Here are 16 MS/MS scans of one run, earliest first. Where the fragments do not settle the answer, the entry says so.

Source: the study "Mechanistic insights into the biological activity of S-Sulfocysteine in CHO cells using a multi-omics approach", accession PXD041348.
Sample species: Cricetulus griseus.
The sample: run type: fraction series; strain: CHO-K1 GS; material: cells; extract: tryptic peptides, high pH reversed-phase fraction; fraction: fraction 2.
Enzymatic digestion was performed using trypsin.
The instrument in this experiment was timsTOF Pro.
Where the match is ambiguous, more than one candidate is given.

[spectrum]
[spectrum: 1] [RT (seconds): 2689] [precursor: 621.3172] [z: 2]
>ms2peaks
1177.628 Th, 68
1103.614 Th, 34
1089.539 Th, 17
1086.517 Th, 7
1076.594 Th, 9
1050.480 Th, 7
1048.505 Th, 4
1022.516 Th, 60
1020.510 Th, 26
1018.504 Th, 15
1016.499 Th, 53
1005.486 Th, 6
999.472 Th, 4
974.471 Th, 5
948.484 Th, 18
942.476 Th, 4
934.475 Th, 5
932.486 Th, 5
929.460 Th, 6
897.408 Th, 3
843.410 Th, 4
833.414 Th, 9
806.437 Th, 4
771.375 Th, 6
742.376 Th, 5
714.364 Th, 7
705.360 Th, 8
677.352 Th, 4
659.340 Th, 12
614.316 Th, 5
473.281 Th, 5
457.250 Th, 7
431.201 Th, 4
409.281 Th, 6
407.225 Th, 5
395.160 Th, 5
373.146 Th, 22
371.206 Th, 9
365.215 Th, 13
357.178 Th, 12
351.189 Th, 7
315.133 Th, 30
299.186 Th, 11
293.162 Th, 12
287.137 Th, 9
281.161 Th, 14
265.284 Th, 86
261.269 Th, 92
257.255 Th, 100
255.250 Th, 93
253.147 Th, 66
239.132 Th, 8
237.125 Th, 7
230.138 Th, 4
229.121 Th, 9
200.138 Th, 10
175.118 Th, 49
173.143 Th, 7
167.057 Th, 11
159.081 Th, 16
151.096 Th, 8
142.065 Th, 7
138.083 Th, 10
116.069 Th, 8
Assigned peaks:
| m/z | ion |
|---|---|
| 175.118 | y(1)+ |
| 473.281 | y(4)+ |
| 659.340 | y(6)+ |
| 705.360 | b(4)-CH4SO+ |
| 833.414 | b(5)-CH4SO+ |
| 897.408 | b(5)+ |
| 932.486 | b(6)-CH4SO+ |
| 1050.480 | b(7)-NH3+ |
Proposed sequence: (tmtpro)-M(ox)MGEQVAR, probability 0.70 / (tmtpro)-MM(ox)GEQVAR, probability 0.20
The doubt is over which residue is modified.

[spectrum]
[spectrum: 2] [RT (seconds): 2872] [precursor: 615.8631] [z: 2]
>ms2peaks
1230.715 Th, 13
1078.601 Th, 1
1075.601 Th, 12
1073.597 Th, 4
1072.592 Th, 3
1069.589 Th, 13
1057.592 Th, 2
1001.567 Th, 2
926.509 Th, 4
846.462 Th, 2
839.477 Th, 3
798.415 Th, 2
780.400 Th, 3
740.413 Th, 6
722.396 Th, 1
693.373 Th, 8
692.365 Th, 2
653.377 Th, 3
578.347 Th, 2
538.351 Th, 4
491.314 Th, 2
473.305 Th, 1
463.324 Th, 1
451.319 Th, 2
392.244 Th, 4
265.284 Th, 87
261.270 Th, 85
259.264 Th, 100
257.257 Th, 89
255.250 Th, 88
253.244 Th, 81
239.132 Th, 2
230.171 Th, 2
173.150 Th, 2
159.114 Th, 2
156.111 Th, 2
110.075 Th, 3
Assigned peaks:
| m/z | ion |
|---|---|
| 392.244 | b(1)+ |
| 463.324 | a(2)+ |
| 473.305 | b(2)-H2O+ |
| 491.314 | b(2)+ |
| 538.351 | y(4)+ |
| 578.347 | b(3)+ |
| 653.377 | y(5)+ |
| 693.373 | b(4)+ |
| 722.396 | y(6)-H2O+ |
| 740.413 | y(6)+ |
| 839.477 | y(7)+ |
| 1230.715 | precursor+ |
Proposed sequence: (tmtpro)-SVSDHIIR, probability 0.70

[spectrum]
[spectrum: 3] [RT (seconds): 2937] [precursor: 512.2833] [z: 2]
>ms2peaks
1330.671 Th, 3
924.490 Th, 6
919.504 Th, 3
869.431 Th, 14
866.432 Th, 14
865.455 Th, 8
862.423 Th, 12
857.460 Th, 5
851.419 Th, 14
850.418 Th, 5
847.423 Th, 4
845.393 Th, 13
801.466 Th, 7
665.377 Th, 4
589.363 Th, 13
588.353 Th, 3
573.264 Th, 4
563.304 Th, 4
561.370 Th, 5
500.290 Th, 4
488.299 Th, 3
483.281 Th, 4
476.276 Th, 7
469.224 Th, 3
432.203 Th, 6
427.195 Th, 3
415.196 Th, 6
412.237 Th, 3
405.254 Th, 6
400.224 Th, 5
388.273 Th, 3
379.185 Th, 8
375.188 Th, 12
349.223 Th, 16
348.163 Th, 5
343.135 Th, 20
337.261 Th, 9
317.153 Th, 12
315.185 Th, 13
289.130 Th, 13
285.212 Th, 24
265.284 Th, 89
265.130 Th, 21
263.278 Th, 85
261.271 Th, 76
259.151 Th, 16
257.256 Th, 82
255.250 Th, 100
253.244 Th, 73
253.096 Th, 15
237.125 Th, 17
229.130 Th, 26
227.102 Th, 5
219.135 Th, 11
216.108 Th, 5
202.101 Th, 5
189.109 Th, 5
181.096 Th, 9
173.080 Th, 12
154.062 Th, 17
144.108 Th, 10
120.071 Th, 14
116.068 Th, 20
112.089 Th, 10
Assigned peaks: nothing assigned
Proposed sequence: unassigned

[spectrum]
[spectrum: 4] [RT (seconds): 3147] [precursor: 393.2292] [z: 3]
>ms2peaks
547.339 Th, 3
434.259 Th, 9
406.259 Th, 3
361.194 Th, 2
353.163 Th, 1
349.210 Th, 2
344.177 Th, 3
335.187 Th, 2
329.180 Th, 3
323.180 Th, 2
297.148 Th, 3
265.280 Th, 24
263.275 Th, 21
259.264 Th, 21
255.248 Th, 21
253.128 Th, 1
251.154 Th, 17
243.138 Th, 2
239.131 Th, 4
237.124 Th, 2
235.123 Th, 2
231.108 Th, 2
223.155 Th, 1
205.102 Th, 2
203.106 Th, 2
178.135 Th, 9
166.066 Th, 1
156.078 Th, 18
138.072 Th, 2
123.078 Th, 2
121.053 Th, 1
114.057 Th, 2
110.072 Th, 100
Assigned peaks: nothing assigned
Proposed sequence: no reliable match

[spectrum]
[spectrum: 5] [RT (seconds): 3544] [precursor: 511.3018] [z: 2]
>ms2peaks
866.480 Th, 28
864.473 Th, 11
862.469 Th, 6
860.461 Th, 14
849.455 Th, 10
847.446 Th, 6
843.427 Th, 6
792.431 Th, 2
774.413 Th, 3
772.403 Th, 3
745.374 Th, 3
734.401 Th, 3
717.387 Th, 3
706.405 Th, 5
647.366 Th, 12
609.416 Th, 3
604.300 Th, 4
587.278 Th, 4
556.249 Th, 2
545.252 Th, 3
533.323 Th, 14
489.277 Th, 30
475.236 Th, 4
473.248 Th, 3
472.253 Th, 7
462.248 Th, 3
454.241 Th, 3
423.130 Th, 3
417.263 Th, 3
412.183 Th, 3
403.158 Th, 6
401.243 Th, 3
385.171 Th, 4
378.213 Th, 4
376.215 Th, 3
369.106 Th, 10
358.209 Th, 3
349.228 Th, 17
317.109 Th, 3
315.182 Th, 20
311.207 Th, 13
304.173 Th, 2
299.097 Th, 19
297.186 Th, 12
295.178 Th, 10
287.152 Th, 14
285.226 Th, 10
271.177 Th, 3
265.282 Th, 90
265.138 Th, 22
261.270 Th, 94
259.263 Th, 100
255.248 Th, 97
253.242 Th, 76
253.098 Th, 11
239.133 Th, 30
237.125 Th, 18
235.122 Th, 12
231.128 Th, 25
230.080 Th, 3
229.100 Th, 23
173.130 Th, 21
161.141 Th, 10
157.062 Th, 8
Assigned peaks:
| m/z | ion |
|---|---|
| 271.177 | y(2)-NH3+ |
| 358.209 | y(3)-NH3+ |
| 472.253 | y(5)-NH3+ |
| 489.277 | y(5)+ |
| 533.323 | b(2)+ |
| 647.366 | b(4)+ |
| 706.405 | a(5)+ |
| 734.401 | b(5)+ |
Proposed sequence: (tmtpro)-DIGGSIR, probability 0.25

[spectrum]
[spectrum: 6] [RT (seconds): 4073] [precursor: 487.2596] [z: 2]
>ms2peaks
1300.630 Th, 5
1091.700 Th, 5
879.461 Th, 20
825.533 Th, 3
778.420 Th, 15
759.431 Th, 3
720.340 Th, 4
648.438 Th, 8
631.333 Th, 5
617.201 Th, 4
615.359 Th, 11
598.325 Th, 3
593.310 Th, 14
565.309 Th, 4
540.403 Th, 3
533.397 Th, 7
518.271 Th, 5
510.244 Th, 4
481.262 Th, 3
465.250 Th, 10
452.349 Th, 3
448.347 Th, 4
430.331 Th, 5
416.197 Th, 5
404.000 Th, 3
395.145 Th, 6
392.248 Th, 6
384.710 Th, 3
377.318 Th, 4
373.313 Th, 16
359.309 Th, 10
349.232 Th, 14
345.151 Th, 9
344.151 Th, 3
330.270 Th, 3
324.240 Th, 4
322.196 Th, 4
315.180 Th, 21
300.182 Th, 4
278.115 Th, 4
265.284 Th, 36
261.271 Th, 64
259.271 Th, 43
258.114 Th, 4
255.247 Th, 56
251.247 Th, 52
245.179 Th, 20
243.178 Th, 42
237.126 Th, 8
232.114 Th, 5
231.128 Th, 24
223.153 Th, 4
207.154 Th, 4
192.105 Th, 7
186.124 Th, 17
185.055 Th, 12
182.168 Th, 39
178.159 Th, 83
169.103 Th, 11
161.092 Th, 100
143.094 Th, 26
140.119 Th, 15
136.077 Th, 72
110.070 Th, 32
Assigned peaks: nothing assigned
Proposed sequence: unidentified

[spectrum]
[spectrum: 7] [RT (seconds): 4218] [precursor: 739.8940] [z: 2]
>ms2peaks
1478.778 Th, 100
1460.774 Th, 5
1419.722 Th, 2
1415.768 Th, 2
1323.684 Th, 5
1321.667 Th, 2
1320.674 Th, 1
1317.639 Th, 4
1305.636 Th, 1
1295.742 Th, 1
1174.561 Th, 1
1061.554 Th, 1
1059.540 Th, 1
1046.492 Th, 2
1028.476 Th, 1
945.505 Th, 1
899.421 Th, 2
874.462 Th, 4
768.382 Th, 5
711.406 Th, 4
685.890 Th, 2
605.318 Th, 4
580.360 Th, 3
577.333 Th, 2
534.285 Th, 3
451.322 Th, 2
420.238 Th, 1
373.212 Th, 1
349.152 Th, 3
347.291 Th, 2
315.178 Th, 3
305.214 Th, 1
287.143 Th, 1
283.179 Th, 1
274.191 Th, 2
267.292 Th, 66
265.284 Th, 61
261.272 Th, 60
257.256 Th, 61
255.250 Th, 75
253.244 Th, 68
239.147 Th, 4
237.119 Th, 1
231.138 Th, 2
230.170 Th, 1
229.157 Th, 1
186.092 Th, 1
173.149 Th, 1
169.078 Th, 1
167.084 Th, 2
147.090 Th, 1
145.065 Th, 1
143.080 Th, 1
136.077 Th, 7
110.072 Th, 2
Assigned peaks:
| m/z | ion |
|---|---|
| 305.214 | whole tag |
| 451.322 | y(1)+ |
| 580.360 | y(2)+ |
| 711.406 | y(3)+ |
| 768.382 | b(4)+ |
| 899.421 | b(5)+ |
| 1028.476 | b(6)+ |
| 1478.778 | precursor+ |
Proposed sequence: (tmtpro)-TM(ox)QSMEK(tmtpro), probability 0.25

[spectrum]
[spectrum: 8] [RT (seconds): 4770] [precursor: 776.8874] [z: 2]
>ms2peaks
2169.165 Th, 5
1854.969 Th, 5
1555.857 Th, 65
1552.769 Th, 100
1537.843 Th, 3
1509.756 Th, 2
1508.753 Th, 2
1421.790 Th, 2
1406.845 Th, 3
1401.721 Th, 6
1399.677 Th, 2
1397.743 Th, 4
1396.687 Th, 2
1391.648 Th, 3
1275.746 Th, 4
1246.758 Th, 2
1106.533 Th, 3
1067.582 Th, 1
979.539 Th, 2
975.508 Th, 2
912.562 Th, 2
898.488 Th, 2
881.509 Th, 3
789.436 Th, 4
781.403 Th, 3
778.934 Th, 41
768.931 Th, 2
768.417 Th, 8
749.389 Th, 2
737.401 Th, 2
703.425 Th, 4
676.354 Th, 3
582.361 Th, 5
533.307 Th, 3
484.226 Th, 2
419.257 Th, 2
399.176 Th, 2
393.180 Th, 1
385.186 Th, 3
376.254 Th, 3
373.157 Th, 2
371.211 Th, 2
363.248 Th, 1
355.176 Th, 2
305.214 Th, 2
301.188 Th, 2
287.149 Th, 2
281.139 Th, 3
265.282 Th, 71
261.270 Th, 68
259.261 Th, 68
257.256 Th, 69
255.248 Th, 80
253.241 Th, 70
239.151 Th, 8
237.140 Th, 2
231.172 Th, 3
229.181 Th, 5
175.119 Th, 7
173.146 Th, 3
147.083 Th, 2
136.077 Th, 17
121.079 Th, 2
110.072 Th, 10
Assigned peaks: nothing assigned
Proposed sequence: unidentified

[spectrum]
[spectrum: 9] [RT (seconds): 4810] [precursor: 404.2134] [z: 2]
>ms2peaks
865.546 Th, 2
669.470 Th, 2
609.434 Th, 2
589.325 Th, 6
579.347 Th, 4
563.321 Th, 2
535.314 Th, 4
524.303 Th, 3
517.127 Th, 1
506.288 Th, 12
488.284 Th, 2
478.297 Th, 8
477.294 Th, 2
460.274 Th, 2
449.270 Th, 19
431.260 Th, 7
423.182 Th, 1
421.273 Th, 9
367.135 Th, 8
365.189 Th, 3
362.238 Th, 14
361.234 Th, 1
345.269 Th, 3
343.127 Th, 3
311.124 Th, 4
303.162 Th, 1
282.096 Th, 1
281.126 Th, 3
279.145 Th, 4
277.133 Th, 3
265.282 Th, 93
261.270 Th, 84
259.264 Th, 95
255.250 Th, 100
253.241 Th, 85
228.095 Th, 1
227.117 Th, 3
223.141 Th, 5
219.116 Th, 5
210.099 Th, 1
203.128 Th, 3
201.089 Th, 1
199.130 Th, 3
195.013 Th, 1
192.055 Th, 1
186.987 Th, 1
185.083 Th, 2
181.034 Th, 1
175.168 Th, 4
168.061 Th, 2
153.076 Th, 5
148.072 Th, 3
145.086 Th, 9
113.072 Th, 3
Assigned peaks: nothing assigned
Proposed sequence: unknown

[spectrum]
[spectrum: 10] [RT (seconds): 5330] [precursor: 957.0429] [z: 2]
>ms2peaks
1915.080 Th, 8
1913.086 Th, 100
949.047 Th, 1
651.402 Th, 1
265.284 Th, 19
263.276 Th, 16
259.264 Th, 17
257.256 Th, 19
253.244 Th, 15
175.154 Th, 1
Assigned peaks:
| m/z | ion |
|---|---|
| 651.402 | y(3)+ |
| 1913.086 | precursor+ |
Proposed sequence: (tmtpro)-EALSSATVQAAEK(tmtpro), probability 0.60

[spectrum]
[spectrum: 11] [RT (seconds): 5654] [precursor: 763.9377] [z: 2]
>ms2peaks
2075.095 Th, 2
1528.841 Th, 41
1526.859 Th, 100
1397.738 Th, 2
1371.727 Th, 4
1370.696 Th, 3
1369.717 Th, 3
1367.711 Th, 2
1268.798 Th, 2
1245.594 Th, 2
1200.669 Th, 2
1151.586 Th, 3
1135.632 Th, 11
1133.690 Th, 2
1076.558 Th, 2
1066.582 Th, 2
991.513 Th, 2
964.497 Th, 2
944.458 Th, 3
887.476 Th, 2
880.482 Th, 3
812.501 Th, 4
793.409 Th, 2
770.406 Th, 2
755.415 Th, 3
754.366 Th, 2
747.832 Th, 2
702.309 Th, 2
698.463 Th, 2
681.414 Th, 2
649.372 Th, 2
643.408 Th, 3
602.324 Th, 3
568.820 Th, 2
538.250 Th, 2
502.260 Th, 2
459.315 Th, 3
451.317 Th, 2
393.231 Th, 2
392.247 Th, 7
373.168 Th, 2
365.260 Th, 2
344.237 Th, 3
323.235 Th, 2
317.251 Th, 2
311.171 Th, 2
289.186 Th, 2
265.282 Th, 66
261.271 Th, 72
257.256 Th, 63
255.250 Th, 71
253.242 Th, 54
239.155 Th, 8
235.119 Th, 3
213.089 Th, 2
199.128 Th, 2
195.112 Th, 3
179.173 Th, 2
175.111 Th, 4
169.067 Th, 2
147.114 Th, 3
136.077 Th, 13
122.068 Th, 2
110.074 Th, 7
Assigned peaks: nothing assigned
Proposed sequence: unidentified

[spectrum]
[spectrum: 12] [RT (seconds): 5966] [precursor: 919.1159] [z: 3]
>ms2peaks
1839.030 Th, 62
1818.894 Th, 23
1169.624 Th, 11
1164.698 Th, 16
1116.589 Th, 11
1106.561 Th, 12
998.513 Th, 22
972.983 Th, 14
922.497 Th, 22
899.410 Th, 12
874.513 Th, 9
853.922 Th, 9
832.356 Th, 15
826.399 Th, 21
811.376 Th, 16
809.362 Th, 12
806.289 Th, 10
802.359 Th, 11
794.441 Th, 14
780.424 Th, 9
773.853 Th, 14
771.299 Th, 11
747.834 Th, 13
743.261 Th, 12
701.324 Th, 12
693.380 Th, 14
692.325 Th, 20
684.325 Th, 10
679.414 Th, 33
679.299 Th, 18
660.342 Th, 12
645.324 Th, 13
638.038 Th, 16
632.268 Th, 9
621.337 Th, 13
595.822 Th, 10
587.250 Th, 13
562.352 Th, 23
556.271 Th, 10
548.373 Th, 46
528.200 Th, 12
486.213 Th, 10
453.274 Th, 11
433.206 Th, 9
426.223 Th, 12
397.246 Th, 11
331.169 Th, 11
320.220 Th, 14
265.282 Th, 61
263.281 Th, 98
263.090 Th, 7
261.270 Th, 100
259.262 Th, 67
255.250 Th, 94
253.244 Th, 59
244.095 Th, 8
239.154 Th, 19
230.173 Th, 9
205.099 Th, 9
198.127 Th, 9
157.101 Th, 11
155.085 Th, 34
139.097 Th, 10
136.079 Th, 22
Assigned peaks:
| m/z | ion |
|---|---|
| 548.373 | y(2)+ |
| 562.352 | b(3)+ |
| 679.414 | y(3)+ |
| 794.441 | y(4)+ |
| 922.497 | y(5)+ |
Proposed sequence: (tmtpro)-SVASNQSEM(ox)EYSSLQDMPK(tmtpro), probability 0.90
Modifications: a TMTpro tag on the N-terminus, oxidation on M9 and a TMTpro tag on K19
Molecular formula: C103[13C]14H189N25[15N]4O42S2
Share of listed intensity explained: 10%

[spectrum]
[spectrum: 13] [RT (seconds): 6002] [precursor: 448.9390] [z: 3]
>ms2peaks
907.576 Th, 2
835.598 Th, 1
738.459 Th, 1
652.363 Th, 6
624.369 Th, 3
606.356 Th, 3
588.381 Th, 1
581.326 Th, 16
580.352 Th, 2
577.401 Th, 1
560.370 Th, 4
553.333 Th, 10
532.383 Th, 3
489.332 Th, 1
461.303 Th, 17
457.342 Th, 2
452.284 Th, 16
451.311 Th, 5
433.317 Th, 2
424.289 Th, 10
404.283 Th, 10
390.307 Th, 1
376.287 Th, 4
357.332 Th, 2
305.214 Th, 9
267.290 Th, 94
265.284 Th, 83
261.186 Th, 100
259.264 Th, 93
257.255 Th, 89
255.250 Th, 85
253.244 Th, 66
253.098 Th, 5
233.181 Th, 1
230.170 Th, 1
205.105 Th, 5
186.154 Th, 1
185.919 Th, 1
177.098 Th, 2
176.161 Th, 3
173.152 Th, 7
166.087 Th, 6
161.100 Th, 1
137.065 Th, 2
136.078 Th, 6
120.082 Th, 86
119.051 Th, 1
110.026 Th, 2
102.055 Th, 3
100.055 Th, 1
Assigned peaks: nothing assigned
Proposed sequence: no peptide assigned

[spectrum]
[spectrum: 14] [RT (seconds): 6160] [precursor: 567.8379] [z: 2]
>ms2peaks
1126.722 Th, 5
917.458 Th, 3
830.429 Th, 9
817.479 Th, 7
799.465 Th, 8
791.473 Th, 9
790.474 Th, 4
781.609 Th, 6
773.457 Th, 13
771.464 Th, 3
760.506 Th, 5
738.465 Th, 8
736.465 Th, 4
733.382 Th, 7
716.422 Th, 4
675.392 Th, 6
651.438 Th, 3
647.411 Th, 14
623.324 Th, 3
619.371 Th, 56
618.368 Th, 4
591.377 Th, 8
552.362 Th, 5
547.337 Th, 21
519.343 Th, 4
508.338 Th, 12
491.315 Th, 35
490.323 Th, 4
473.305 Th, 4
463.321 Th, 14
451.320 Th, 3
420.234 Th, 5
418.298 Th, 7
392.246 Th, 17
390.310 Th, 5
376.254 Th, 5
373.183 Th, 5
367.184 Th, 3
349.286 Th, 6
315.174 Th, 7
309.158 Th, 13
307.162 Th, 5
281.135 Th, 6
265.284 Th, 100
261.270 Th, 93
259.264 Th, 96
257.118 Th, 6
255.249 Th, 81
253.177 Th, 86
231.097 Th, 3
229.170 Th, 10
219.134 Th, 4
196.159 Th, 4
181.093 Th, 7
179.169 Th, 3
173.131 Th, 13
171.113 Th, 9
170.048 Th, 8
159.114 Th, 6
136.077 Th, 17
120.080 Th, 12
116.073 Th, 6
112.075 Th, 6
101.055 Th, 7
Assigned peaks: nothing assigned
Proposed sequence: none found

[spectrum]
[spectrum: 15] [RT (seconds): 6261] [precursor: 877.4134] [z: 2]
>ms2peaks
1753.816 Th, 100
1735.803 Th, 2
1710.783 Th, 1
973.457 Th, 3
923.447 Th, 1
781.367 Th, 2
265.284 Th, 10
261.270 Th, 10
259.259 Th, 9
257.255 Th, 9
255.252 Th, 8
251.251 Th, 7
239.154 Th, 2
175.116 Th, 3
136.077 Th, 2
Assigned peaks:
| m/z | ion |
|---|---|
| 136.077 | Imm-Y |
| 175.116 | y(1)+ |
| 781.367 | b(4)+ |
| 923.447 | b(6)+ |
| 973.457 | y(8)+ |
| 1753.816 | precursor+ |
Proposed sequence: (tmtpro)-EMTDAAMFYTNR, probability 0.90
Modifications: a TMTpro tag on the N-terminus
Molecular formula: C69[13C]7H117N17[15N]2O24S2
Share of listed intensity explained: 66%

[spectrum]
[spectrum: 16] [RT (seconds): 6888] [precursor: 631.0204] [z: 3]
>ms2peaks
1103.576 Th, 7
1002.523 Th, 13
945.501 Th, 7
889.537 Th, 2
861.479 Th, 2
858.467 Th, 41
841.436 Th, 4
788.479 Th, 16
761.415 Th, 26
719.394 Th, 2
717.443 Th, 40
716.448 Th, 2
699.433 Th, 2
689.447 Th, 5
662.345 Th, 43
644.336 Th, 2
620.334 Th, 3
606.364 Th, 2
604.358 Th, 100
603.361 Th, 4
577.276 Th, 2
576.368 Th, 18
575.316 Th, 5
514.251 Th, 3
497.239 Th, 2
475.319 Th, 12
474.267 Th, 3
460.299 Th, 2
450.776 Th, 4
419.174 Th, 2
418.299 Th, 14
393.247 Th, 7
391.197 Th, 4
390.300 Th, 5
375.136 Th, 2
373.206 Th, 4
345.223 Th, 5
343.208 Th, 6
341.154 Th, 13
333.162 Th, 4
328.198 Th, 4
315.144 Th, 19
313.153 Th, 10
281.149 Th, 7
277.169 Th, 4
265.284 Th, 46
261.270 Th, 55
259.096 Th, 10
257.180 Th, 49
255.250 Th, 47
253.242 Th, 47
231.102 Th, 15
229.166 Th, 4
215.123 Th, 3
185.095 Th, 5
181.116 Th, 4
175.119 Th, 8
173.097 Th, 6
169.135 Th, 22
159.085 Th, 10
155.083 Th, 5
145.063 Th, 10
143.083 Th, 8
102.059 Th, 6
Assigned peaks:
| m/z | ion |
|---|---|
| 175.119 | y(1)+ |
| 328.198 | y(3)-NH3+ |
| 345.223 | y(3)+ |
| 390.300 | a(1)+ |
| 418.299 | b(1)+ |
| 474.267 | y(4)+ |
| 475.319 | b(2)+ |
| 514.251 | internal PVSTE |
| 575.316 | y(5)+ |
| 576.368 | a(3)+ |
| 604.358 | b(3)+ |
| 662.345 | y(6)+ |
| 689.447 | a(4)+ |
| 699.433 | b(4)-H2O+ |
| 717.443 | b(4)+ |
| 761.415 | y(7)+ |
| 788.479 | b(5)+ |
| 841.436 | y(8)-NH3+ |
| 858.467 | y(8)+ |
| 889.537 | b(6)+ |
| 945.501 | y(9)+ |
| 1002.523 | y(10)+ |
| 1103.576 | y(11)+ |
Proposed sequence: (tmtpro)-IGEIATGSPVSTELGR, probability 0.99
Modifications: a TMTpro tag on the N-terminus
Molecular formula: C75[13C]7H140N20[15N]2O28
Share of listed intensity explained: 45%